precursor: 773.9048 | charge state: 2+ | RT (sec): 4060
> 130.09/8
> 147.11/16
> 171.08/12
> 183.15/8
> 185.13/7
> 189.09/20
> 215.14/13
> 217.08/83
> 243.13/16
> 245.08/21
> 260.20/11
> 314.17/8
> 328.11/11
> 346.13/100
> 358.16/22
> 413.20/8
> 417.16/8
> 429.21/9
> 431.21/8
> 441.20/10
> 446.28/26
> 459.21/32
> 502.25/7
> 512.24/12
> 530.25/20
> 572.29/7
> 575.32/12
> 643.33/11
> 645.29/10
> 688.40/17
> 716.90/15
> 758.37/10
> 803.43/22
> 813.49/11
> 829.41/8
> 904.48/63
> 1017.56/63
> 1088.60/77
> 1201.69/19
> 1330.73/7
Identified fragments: y1 = 147.11, y2 = 260.20, y3 = 446.28, y4 = 575.32, y5 = 688.40, y6 = 803.43, y7 = 904.48, y8 = 1017.56, y9 = 1088.60, y10 = 1201.69, y11 = 1330.73, b2 = 217.08, b3 = 346.13, b4 = 459.21, b5 = 530.25, b6 = 643.33, y1-NH3 = 130.09, b3-H2O = 328.11, b4-H2O = 441.20, b5-H2O = 512.24, a2 = 189.09, a4 = 431.21, a5 = 502.25, internal LA = 185.13, internal LT = 215.14, internal EL = 243.13, internal DE = 245.08, internal ELA = 314.17, internal DEL = 358.16, internal DELA = 429.21
Proposed sequence: TDELALTDLEWIK (prob. 99%)
Monoisotopic mass: 1545.7926 Da
Precursor error: +1.6 ppm
Cleavages seen: 11 of 12
From protein: Valine--tRNA ligase (valS, Q7MZ25)
Protein positions: 803-815
Species: Photorhabdus laumondii
Precursor neutral mass: 1545.795 Da
Stretches of unproven order: T1-D2

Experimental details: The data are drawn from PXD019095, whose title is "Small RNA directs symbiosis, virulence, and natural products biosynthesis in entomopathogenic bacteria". Taxonomy: Photorhabdus laumondii. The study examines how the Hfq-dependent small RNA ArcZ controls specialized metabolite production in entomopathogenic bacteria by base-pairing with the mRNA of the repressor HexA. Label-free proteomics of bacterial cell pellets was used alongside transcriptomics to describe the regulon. Protease used: trypsin. Acquired on Q Exactive.